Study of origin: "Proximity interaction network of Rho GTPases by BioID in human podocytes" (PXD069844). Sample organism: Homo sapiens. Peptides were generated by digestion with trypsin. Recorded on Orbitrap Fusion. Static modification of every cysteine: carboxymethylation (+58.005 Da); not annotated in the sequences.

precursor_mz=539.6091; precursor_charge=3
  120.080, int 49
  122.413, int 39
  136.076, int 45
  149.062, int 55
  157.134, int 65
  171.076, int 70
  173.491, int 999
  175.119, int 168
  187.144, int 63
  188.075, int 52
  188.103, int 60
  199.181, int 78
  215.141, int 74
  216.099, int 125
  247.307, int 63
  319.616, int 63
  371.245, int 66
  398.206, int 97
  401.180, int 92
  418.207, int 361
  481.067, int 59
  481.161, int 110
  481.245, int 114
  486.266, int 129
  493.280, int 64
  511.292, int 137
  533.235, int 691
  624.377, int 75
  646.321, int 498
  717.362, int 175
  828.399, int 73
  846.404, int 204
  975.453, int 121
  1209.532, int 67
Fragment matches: y1 (175.12) | internal-TL-CO (187.14) | a2 (188.10) | internal-TL (215.14) | b2 (216.10) | b4-H2O (398.21) | y3-NH3 (401.18) | y3 (418.21) | b5-H2O (511.29) | y4 (533.24) | b6-H2O (624.38) | y5 (646.32) | y6 (717.36) | y7-H2O (828.40) | y7 (846.40) | y8 (975.45)
Sequence: NTVTLLEEALDQDR
Posterior probability: 0.99
Theoretical neutral mass: 1615.8053 Da
Share of listed intensity explained: 58%
Bond coverage: 8 of 13
Protein: Arf-GAP with SH3 domain, ANK repeat and PH domain-containing protein 1 (ASAP1, Q9ULH1)
Position in protein: 55-68
Organism: Homo sapiens
Measured neutral mass: 1615.805 Da
Residues the ladder does not order: N1-T2, V3-L6, Q12-D13